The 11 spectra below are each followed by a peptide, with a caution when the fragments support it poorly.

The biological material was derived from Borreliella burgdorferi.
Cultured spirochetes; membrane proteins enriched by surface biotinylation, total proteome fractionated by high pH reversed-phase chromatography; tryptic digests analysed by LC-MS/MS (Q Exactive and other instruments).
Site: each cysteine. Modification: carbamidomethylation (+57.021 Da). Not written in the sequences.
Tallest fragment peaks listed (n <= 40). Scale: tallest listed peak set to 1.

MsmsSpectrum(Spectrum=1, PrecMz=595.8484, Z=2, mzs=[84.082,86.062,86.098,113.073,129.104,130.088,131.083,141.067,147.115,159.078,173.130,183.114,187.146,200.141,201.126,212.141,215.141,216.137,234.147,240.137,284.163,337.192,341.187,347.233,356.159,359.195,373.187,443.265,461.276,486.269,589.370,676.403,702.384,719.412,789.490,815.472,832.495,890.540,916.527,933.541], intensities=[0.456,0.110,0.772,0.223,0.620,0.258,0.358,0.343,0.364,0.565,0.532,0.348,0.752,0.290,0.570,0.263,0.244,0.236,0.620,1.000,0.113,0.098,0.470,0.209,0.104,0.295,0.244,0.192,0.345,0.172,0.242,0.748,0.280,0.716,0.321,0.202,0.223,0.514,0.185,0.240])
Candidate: (+42.01)-GTVTLSKNISK via the M+1 peak, probability 99%
Elemental formula: C51H92N14O18 | Cleavages seen: 8 of 10
Fragment matches: 84.082 = K-NH3 immonium, 86.098 = L/I immonium, 129.104 = y1-H2O, 130.088 = y1-NH3, 147.115 = y1, 216.137 = y2-H2O, 234.147 = y2, 347.233 = y3, 443.265 = y4-H2O, 461.276 = y4, 589.370 = y5, 676.403 = y6, 789.490 = y7, 890.540 = y8

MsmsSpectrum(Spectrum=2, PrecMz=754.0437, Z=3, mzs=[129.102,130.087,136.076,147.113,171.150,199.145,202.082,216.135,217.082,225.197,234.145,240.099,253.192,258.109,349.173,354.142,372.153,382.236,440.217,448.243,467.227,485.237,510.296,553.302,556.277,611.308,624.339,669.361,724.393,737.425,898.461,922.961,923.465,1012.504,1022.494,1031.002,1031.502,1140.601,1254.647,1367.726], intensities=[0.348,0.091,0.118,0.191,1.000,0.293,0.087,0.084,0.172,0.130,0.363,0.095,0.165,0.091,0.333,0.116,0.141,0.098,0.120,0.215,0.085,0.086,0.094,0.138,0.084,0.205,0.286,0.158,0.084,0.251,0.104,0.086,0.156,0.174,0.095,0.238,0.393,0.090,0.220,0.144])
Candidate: VVSESNFEINKNSSLYVDSK via the M+1 peak, probability 90%
Elemental formula: C98H155N25O36 | Cleavages seen: 13 of 19
Fragment matches: 129.102 = y1-H2O, 130.087 = y1-NH3, 136.076 = Y immonium, 147.113 = y1, 171.150 = a2, 199.145 = b2, 202.082 = int SN, 216.135 = y2-H2O, 217.082 = int SE, 234.145 = y2, 349.173 = y3, 448.243 = y4, 611.308 = y5, 724.393 = y6, 898.461 = y8, 922.961 = y16^2, 923.465 = y16^2 isotope, 1012.504 = y9, 1022.494 = y18-NH3^2, 1031.002 = y18^2, 1031.502 = y18^2 isotope, 1140.601 = y10, 1254.647 = y11, 1367.726 = y12

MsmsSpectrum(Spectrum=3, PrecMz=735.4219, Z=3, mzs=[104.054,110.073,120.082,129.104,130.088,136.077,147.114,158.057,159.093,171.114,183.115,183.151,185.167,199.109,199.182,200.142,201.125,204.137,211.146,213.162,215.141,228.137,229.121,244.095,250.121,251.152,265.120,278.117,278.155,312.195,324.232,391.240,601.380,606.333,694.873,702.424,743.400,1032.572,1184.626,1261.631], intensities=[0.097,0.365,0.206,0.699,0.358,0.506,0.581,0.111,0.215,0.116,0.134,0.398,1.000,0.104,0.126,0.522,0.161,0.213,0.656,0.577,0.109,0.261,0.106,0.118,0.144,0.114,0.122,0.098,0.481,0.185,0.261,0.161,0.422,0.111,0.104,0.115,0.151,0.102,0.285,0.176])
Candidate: no confident match

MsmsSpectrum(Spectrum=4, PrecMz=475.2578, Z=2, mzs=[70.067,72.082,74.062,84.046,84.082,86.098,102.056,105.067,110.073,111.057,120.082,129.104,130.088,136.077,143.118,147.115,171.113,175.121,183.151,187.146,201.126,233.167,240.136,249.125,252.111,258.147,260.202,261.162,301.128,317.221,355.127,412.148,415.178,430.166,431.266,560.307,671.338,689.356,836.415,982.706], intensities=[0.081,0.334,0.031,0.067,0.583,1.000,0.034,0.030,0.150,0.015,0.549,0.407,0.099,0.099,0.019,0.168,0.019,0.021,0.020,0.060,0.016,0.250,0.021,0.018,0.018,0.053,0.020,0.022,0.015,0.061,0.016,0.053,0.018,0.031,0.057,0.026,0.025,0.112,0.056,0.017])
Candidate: LFLGEAGN(+0.98)K, probability 99%
Elemental formula: C43H68N10O14 | Cleavages seen: 5 of 8
Fragment matches: 84.046 = E-H2O immonium, 84.082 = K-NH3 immonium, 86.098 = L/I immonium, 102.056 = E immonium, 120.082 = F immonium, 129.104 = y1-H2O, 130.088 = y1-NH3, 143.118 = int LG-CO, 147.115 = y1, 171.113 = int LG, 233.167 = a2, 261.162 = b2, 431.266 = b4, 560.307 = b5, 671.338 = y7-H2O, 689.356 = y7, 836.415 = y8

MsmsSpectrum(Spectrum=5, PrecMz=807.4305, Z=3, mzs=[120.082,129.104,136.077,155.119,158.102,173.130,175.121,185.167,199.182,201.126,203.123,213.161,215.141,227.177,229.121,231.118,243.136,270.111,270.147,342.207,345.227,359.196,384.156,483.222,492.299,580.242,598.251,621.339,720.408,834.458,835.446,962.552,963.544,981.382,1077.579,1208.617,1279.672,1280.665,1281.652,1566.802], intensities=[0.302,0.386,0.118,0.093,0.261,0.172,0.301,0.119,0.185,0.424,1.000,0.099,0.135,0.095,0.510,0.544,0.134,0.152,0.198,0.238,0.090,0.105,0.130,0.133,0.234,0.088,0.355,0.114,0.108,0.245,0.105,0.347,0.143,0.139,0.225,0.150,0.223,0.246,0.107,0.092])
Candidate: not identified

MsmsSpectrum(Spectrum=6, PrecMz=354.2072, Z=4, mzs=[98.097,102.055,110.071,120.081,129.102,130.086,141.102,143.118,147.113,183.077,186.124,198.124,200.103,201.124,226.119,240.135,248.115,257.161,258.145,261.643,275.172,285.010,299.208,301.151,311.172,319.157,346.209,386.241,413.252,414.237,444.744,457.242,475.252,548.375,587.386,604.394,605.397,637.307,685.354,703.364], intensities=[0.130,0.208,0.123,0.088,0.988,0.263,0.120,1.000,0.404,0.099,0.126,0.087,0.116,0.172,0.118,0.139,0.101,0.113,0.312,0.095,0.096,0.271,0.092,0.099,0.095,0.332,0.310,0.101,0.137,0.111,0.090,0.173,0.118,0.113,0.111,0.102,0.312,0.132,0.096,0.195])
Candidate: (+42.01)-LEKIGKDLEAQK, probability 90%
Elemental formula: C62H108N16O21 | Cleavages seen: 6 of 11
Fragment matches: 102.055 = E immonium, 129.102 = y1-H2O, 130.086 = y1-NH3, 147.113 = y1, 257.161 = y2-H2O, 258.145 = y2-NH3, 275.172 = y2, 299.208 = int KIG, 301.151 = int GKD, 346.209 = y3, 414.237 = int IGKD, 444.744 = y8^2, 457.242 = y4-H2O, 475.252 = y4, 685.354 = y6-H2O, 703.364 = y6

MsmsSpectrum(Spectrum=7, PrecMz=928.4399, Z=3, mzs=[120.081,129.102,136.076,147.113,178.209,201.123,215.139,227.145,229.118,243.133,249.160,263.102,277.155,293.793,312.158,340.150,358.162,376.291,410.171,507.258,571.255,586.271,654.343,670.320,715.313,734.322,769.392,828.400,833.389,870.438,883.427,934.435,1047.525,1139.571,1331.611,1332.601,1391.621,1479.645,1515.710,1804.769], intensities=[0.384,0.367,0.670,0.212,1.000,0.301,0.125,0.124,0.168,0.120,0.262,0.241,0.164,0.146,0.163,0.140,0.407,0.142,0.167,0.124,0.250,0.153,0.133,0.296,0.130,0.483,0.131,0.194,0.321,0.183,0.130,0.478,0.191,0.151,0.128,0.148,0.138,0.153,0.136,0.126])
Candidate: EVELDELVYITSDNDLTVYNM(+15.99)YK via the M+1 peak, probability 90%
Elemental formula: C123H188N26O45S | Cleavages seen: 12 of 22
Fragment matches: 129.102 = y1-H2O, 136.076 = Y immonium, 147.113 = y1, 201.123 = a2, 215.139 = int IT, 229.118 = b2, 243.133 = int EL, 249.160 = int YI-CO, 277.155 = int YI, 340.150 = b3-H2O, 358.162 = b3, 507.258 = y4-CH4SO, 571.255 = y4, 586.271 = b5, 670.320 = y5-CH4SO, 715.313 = b6, 734.322 = y5, 769.392 = y6-CH4SO, 828.400 = b7, 833.389 = y6, 870.438 = y7-CH4SO, 934.435 = y7, 1047.525 = y8, 1391.621 = y11, 1515.710 = y13-CH4SO

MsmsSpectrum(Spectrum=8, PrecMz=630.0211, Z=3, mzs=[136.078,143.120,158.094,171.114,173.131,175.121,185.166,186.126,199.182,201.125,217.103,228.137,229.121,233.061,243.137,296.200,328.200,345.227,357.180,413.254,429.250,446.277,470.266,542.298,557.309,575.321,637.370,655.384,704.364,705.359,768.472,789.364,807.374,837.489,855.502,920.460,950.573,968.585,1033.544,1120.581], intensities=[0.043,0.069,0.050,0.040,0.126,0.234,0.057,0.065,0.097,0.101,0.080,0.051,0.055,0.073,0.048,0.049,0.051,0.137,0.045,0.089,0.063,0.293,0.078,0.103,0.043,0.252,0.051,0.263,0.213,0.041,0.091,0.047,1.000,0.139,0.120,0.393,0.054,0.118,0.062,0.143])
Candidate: not identified

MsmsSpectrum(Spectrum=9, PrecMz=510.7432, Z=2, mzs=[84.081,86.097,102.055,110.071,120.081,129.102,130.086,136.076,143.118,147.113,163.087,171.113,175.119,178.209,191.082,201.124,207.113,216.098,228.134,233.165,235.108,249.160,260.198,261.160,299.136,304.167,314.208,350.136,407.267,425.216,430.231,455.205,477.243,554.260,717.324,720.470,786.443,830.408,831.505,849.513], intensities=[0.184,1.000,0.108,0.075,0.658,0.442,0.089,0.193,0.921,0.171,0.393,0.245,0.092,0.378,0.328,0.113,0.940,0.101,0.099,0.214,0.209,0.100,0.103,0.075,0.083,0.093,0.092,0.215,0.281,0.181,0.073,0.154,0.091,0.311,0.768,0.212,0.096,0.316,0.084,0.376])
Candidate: (+42.01)-FLYEYSR via the M+1 peak, probability 90%
Elemental formula: C49H66N10O14 | Cleavages seen: 5 of 6
Fragment matches: 86.097 = L/I immonium, 102.055 = E immonium, 120.081 = F immonium, 136.076 = Y immonium, 175.119 = y1, 425.216 = y3, 554.260 = y4, 717.324 = y5, 830.408 = y6

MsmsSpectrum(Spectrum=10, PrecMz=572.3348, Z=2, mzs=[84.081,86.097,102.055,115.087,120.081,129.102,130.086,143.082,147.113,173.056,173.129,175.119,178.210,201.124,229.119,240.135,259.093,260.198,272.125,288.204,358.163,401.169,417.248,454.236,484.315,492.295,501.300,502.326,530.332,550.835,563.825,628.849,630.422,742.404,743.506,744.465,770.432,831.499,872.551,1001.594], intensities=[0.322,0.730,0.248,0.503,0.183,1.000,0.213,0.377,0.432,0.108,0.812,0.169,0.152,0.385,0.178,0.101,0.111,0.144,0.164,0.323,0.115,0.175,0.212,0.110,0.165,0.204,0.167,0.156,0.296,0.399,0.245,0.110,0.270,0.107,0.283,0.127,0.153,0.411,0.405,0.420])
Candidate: (+42.01)-VEEIKELLK via the M+1 peak, probability 90%
Elemental formula: C52H91N11O17 | Cleavages seen: 7 of 8
Fragment matches: 84.081 = K-NH3 immonium, 86.097 = L/I immonium, 102.055 = E immonium, 129.102 = y1-H2O, 130.086 = y1-NH3, 147.113 = y1, 260.198 = y2, 484.315 = y4-H2O, 492.295 = y8-H2O^2, 501.300 = y8^2, 502.326 = y4, 630.422 = y5, 743.506 = y6, 872.551 = y7, 1001.594 = y8

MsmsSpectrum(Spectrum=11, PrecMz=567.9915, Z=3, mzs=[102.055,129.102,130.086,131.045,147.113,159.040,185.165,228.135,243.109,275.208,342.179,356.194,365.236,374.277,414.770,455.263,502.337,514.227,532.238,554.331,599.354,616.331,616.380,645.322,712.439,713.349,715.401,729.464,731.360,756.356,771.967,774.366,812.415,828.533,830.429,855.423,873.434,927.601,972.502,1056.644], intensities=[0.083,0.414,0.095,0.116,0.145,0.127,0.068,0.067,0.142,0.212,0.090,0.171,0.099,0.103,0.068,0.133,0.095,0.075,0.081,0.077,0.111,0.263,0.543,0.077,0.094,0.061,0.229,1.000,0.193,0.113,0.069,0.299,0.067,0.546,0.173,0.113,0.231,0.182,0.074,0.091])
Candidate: (+42.01)-DSGKTLEVVLNQVKK via the M+2 peak, probability 99%
Elemental formula: C74H130N20O25 | Cleavages seen: 10 of 14
Fragment matches: 102.055 = E immonium, 129.102 = y1-H2O, 130.086 = y1-NH3, 147.113 = y1, 228.135 = int LN, 243.109 = int NQ, 275.208 = y2, 342.179 = int NQV, 356.194 = int LNQ, 365.236 = y6^2, 374.277 = y3, 414.770 = y7^2, 455.263 = int VLNQ, 502.337 = y4, 599.354 = y5-NH3, 616.380 = y5, 712.439 = y6-NH3, 729.464 = y6, 771.967 = y14^2, 828.533 = y7, 927.601 = y8, 1056.644 = y9